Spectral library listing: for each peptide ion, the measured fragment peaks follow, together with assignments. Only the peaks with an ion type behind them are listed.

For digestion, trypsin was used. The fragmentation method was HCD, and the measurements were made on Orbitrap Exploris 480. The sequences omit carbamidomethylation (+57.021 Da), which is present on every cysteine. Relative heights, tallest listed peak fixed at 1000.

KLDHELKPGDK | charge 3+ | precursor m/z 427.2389
1) 110.071   500 (imm H)
2) 129.102   1000 (y1-18)
3) 130.086   161 (y1-17)
4) 147.113   189 (y1)
5) 262.140   44 (y2)
6) 270.109   132 (int PGD)
7) 319.161   83 (y3)
8) 366.177   57 (int LDH)
9) 382.136   56 (int DHE)
10) 398.207   145 (y4-18)
11) 416.214   470 (y4)
12) 421.564   80 (precursor-17^3)
13) 462.251   160 (y8^2)
14) 477.245   45 (b4-17)
15) 494.274   74 (b4)
16) 495.220   91 (int LDHE)
17) 519.765   65 (y9^2)
18) 544.309   76 (y5)
19) 567.300   65 (b10^2)
20) 576.307   113 (y10^2)
21) 606.287   78 (b5-17)
22) 623.316   66 (b5)
23) 657.392   73 (y6)
24) 736.401   68 (b6)
25) 786.433   71 (y7)
Estimated confidence: 0.99

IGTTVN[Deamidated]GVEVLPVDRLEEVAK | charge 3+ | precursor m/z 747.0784
1) 129.102   438 (y1-18)
2) 130.086   338 (y1-17)
3) 147.113   544 (y1)
4) 171.113   320 (b2)
5) 200.139   295 (y2-18)
6) 201.124   326 (y2-17)
7) 218.150   267 (y2)
8) 272.124   157 (int VN[Deamidated]G)
9) 355.197   203 (b4-18)
10) 401.167   196 (int N[Deamidated]GVE)
11) 578.324   212 (y10^2)
12) 748.920   263 (y13^2)
13) 826.965   387 (y15^2)
14) 884.478   745 (y16^2)
15) 934.012   359 (y17^2)
16) 1063.572   189 (y20^2)
17) 1155.637   1000 (y10)
18) 1268.719   331 (y11)
Estimated confidence: 0.99